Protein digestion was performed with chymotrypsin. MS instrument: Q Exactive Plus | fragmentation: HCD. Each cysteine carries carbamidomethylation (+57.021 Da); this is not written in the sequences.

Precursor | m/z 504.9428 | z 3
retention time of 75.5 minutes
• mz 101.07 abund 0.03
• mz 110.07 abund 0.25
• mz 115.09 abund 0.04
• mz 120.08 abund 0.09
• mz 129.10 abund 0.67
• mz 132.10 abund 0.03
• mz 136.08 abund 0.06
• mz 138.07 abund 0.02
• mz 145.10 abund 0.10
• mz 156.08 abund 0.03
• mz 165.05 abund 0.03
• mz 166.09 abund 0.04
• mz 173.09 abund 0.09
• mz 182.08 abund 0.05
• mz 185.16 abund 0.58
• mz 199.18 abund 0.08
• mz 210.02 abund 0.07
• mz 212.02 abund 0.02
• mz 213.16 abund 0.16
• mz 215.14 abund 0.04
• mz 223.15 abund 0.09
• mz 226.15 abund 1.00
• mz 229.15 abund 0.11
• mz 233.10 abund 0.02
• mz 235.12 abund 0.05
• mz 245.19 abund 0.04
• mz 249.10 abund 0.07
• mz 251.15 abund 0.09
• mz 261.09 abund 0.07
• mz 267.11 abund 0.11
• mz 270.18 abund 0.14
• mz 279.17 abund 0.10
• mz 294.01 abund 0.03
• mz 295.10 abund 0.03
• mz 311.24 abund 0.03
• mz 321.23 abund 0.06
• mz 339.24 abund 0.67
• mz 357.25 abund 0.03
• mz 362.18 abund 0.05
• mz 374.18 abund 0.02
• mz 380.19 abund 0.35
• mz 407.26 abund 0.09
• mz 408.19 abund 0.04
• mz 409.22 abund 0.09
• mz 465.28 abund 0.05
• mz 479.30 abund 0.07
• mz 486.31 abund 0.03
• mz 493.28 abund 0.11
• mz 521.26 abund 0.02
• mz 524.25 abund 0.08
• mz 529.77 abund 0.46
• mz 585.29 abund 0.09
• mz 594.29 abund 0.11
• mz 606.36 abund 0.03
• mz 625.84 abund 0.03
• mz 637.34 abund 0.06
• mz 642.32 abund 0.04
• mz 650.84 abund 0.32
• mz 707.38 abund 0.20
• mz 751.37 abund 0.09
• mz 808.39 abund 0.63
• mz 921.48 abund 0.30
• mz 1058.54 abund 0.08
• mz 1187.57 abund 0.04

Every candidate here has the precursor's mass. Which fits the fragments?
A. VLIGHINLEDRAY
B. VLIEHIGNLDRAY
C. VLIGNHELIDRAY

The answer is B.

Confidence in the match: firm, 99%
Labelled peaks: y1 = 182.08, y3 = 409.22, y4 = 524.25, y6 = 751.37, y7 = 808.39, y8 = 921.48, y9 = 1058.54, y9²⁺ = 529.77, y10 = 1187.57, y10²⁺ = 594.29, y11²⁺ = 650.84, y12²⁺ = 707.38, b2 = 213.16, y9-NH3²⁺ = 521.26, y10-H2O²⁺ = 585.29, y11-NH3²⁺ = 642.32, a2 = 185.16, internal HI-CO = 223.15, internal EH-H2O = 249.10, internal HI = 251.15, internal EH = 267.11, internal IEH-H2O = 362.18, internal IEH = 380.19, internal LIEH = 493.28, imm(H) = 110.07, imm(Y) = 136.08